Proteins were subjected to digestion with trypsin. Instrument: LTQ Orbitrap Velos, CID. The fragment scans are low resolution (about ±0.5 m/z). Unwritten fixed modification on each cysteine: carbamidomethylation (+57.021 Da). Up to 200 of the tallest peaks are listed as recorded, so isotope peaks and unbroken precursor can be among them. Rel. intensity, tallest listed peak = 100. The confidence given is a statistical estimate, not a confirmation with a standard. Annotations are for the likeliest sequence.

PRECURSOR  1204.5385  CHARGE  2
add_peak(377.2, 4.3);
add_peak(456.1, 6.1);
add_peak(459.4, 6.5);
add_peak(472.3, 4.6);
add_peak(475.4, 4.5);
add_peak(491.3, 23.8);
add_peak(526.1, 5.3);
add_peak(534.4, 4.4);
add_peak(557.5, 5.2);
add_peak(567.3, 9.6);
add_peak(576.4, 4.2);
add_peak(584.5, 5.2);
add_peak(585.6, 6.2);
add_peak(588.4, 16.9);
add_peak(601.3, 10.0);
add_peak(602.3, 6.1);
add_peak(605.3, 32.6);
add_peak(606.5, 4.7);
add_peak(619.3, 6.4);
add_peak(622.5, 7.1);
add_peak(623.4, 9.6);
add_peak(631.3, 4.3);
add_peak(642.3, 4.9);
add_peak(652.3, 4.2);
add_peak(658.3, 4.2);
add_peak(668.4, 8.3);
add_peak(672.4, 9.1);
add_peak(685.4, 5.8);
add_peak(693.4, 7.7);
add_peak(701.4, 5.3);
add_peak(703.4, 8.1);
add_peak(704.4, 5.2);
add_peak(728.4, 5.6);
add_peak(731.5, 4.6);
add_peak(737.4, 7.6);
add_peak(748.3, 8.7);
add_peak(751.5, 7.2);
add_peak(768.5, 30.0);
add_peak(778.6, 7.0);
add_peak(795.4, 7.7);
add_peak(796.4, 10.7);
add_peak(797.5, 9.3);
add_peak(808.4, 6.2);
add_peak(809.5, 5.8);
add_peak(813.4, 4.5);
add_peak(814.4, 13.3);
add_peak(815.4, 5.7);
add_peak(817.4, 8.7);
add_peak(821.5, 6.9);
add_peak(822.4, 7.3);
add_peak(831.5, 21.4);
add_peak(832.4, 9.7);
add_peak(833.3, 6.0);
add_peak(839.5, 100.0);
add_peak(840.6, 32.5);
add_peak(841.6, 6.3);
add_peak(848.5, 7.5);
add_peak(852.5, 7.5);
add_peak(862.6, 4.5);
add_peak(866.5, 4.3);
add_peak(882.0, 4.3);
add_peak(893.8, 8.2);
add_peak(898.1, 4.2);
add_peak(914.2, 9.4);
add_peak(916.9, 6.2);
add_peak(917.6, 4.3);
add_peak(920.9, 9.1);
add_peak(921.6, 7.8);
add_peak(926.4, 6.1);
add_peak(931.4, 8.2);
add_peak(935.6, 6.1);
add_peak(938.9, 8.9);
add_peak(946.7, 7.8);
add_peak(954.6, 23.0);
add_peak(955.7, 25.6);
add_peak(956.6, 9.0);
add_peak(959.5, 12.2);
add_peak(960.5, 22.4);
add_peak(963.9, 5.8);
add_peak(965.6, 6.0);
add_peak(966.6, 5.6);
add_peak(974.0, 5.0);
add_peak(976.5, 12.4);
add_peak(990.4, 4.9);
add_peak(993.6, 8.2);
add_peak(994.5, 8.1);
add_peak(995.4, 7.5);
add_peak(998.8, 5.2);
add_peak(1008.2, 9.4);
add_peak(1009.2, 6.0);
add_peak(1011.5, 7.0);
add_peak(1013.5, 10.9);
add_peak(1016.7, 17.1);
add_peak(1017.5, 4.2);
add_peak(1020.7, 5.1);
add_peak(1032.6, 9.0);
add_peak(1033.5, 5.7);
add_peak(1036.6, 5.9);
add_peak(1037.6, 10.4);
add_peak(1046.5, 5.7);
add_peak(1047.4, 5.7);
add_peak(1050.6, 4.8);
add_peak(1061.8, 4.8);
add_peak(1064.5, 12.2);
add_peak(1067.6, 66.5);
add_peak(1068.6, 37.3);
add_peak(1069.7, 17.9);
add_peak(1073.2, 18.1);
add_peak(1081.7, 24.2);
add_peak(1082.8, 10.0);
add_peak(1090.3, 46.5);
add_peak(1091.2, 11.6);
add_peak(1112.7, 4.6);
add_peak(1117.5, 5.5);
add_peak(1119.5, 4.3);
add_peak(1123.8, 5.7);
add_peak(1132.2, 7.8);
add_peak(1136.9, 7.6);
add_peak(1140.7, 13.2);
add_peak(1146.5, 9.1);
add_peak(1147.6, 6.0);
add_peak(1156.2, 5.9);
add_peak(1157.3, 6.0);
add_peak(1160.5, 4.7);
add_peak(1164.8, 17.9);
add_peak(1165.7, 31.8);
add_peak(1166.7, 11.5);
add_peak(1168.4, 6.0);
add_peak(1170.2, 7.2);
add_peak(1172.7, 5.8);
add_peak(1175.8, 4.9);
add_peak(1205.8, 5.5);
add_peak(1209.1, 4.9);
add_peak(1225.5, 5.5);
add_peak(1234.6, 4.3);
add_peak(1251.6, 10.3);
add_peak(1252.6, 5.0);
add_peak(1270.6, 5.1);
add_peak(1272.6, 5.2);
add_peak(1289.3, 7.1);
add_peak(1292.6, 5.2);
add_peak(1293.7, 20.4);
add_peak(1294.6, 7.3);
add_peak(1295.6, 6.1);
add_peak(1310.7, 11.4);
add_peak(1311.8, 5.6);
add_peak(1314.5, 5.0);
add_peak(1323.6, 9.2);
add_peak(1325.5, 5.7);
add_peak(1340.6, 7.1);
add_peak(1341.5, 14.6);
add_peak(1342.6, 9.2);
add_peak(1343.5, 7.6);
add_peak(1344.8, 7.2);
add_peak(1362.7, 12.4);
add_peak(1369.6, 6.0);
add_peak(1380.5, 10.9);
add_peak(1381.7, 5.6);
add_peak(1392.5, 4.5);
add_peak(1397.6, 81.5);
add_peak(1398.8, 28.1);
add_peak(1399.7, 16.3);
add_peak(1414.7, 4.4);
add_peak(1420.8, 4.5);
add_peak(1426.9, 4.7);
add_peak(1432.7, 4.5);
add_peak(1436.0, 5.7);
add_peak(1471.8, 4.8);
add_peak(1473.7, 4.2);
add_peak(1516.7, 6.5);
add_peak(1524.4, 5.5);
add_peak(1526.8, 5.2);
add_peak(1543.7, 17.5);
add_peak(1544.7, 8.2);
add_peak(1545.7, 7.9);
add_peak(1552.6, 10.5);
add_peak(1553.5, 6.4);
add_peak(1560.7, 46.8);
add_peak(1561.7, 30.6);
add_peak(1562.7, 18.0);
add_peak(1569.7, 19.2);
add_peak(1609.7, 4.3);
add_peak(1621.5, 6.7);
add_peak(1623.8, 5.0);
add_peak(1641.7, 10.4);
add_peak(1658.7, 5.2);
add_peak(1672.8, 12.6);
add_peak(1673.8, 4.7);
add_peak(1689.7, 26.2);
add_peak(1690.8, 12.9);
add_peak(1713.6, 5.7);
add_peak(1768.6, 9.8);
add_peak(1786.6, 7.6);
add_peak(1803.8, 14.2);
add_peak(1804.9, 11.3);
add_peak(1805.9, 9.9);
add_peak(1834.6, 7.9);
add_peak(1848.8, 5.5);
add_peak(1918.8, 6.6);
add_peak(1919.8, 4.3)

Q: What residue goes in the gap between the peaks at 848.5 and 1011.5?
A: The observed gap, 163.0, agrees with the residue mass of tyrosine (Y), 163.1.

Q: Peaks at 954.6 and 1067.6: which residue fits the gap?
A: They sit 113.0 apart, and that matches leucine or isoleucine (L/I) (residue mass 113.1).

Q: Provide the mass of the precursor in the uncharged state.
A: 2407.062 Da, from (m/z − 1.00728) × 2.

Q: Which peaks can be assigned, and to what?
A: 377.2 [b3], 491.3 [b4 or y4], 588.4 [y5-NH3 or b5-NH3], 605.3 [b5 or y5], 701.4 [b6-H2O], 768.5 [y6], 821.5 [y7-H2O], 822.4 [y7-NH3], 839.5 [y7], 840.6 [y7 13C], 848.5 [b7], 954.6 [y8], 959.5 [y16++], 1011.5 [b8], 1016.7 [y17++], 1050.6 [y9-NH3], 1067.6 [y9], 1068.6 [y9 13C], 1090.3 [y18++], 1292.6 [y11-H2O], 1293.7 [y11-NH3], 1294.6 [y11-NH3 13C], 1310.7 [y11], 1311.8 [y11 13C], 1323.6 [b11-H2O], 1341.5 [b11], 1342.6 [b11 13C], 1397.6 [y12], 1398.8 [y12 13C], 1552.6 [b13-NH3], 1553.5 [b13-NH3 13C], 1560.7 [y13], 1561.7 [y13 13C], 1569.7 [b13], 1672.8 [y14-NH3], 1673.8 [y14-NH3 13C], 1689.7 [y14], 1690.8 [y14 13C], 1803.8 [b15 or y15]

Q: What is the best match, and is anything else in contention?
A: TQFNNNEYSQDLDAYNTKDK (high, 99%)

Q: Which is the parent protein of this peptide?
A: Apolipoprotein B-100 (APOB, P04114), residues 1985 to 2004.

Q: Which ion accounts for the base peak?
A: m/z 839.5: y7, the last 7 residues (AYNTKDK), charge 1+.